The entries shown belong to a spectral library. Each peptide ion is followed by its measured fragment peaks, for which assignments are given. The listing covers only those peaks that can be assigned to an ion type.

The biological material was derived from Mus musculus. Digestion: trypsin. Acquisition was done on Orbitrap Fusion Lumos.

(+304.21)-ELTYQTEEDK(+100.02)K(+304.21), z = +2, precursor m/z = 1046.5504
136.076 6 "imm. Y"
305.214 41 "tag ion"
406.261 15 "a1"
434.256 100 "b1"
451.319 39 "y1"
547.340 55 "b2"
620.397 8 "a3"
630.375 11 "b3-H2O"
648.387 67 "b3"
679.429 85 "y2"
776.451 7 "y3-H2O"
783.454 21 "a4"
793.439 17 "b4-H2O"
811.451 42 "b4"
905.486 8 "y4-H2O"
911.513 7 "a5"
923.494 29 "y4"
939.506 43 "b5"
1040.552 22 "b6"
1052.539 19 "y5"
1153.586 32 "y6"
1169.600 24 "b7"
1264.612 13 "y7-NH3"
1281.646 16 "y7"
1298.638 23 "b8"
1413.669 53 "b9"
1444.709 20 "y8"
1545.761 20 "y9"
1641.782 9 "b10"
1658.847 14 "y10"
Certainty: fairly confident

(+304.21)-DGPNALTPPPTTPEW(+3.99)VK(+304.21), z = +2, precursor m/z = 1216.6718
305.214 8 "tag ion"
397.208 4 "int PPTT"
417.177 6 "int PEW(+3.99)"
420.241 37 "b1"
451.319 39 "y1"
477.262 11 "b2"
494.261 6 "int PPPTT"
550.388 12 "y2"
660.363 4 "a4"
688.357 24 "b4"
723.435 7 "y3-NH3"
740.462 18 "y3"
759.395 44 "b5"
844.483 13 "a6"
854.461 3 "b6-H2O"
872.478 57 "b6"
945.530 10 "a7"
955.515 28 "b7-H2O"
966.556 64 "y5"
973.526 62 "b7"
1067.602 11 "y6"
1265.704 20 "y8"
1344.746 4 "y9-H2O"
1362.759 45 "y9"
1441.805 7 "y10-H2O"
1459.811 100 "y10"
1560.854 6 "y11"
Certainty: fairly confident

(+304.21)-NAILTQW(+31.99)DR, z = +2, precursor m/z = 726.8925
112.087 6 "imm. R-NH3"
157.108 2 "y1-H2O"
158.092 9 "y1-NH3"
175.119 83 "y1"
212.103 3 "int TQ-H2O"
230.113 7 "int TQ"
273.119 6 "y2-NH3"
290.146 5 "y2"
305.214 13 "tag ion"
334.103 3 "int W(+31.99)D"
347.135 3 "int QW(+31.99)"
391.263 7 "a1"
419.257 34 "b1"
448.183 5 "int TQW(+31.99)"
462.162 3 "int QW(+31.99)D"
462.300 10 "a2"
490.294 45 "b2"
491.188 100 "y3-NH3"
508.215 6 "y3"
563.211 4 "int TQW(+31.99)D"
575.384 10 "a3"
603.378 50 "b3"
619.247 7 "y4-NH3"
636.274 9 "y4"
688.466 2 "a4"
716.462 30 "b4"
717.888 6 "precursor-H2O 2+"
720.296 7 "y5-NH3"
737.321 14 "y5"
799.497 4 "b5-H2O"
817.507 9 "b5"
833.378 5 "y6-NH3"
850.403 23 "y6"
927.566 2 "b6-H2O"
945.569 5 "b6"
946.465 2 "y7-NH3"
963.489 14 "y7"
1034.524 22 "y8"
Certainty: fairly confident